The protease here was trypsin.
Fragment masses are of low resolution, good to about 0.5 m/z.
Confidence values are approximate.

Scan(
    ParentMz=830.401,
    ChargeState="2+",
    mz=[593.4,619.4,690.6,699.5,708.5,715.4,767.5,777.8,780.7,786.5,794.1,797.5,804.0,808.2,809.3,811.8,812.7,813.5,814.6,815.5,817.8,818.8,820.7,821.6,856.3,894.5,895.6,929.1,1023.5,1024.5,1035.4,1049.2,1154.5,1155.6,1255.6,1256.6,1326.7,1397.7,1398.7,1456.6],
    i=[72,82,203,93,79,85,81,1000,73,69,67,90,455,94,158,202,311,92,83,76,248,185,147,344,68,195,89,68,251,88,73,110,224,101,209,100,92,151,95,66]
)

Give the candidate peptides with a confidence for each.
YVAATMEDADYLLGK [99%]

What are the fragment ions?
y5 593.4, y6 +D 708.5, y8 +DA 894.5, y9 +E 1023.5, y10 +M 1154.5, y11 +T 1255.6, y12 +A 1326.7, y13 +A 1397.7, y13^2+ 699.5, b13 1456.6, y11-H2O^2+ or b6-H2O 619.4, prec-H2O^2+ 821.6, y8 isotope 895.6, y9 isotope 1024.5, y10 isotope 1155.6, y11 isotope 1256.6, y13 isotope 1398.7

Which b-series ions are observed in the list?
b13.

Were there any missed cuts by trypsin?
Zero.